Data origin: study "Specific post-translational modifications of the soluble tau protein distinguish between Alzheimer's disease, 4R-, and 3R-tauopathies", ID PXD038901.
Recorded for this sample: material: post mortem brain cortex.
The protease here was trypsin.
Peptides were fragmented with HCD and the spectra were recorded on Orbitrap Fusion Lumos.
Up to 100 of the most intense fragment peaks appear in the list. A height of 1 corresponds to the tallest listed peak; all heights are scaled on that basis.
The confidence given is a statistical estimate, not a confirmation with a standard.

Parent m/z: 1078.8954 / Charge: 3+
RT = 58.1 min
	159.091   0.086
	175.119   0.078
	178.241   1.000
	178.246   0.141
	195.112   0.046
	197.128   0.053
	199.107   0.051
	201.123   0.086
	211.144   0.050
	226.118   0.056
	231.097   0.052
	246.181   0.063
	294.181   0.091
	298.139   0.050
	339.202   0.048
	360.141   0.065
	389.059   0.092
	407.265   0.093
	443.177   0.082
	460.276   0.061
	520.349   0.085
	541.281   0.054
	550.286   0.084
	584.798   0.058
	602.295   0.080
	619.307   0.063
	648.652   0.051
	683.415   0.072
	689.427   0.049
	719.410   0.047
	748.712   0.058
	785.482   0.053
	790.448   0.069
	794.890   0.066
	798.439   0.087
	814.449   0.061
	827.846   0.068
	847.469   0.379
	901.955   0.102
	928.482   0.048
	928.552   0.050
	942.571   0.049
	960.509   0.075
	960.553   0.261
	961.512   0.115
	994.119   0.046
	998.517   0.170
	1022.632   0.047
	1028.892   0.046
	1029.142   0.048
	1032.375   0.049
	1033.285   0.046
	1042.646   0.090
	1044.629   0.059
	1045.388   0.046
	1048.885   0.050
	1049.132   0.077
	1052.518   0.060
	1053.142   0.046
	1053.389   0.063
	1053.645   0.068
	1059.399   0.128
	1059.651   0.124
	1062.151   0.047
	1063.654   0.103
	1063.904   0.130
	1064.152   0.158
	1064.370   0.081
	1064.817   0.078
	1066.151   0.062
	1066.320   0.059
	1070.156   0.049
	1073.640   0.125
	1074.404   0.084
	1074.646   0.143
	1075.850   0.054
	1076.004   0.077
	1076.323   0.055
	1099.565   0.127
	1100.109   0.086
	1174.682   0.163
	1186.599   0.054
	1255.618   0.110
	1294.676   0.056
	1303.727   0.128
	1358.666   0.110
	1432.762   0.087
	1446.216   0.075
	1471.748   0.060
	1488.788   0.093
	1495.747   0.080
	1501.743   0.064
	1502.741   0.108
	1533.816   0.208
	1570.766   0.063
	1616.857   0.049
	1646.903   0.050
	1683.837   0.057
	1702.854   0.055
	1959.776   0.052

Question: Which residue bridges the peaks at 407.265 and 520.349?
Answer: Peak-to-peak difference 113.084; matches leucine or isoleucine (L/I), residue mass 113.084.

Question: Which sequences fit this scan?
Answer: {"PPVILYDEATSSLDSITEETILGAMKDVVK": "99%"}

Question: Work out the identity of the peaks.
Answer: 847.469 y8; 960.553 y9; 1533.816 y14; 998.517 b9; 1174.682 y11; 1074.646 y10 M+1; 1303.727 y12; 1099.565 b10; 1073.640 y10; 1255.618 b12-H2O; 1502.741 b14 M+1; 407.265 b4; 294.181 b3; 1432.762 y13; 798.439 b7; 520.349 b5; 683.415 b6; 790.448 y7; 360.141 int TEE; 1501.743 b14; 246.181 y2; 1570.766 b15-H2O; 460.276 y4; 1683.837 b16-H2O; 1186.599 b11; 1646.903 y15; 719.410 y6; 195.112 b2

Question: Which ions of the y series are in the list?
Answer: y2, y4, y6, y7, y8, y9, y10, y11, y12, y13, y14 and y15.

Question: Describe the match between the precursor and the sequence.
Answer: From the calculated m/z, 1078.8949, an error of +0.5 ppm follows.

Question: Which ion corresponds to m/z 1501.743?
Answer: At m/z 1501.743 the ion is b14, which denotes the first 14 residues (PPVILYDEATSSLD), charge 1+.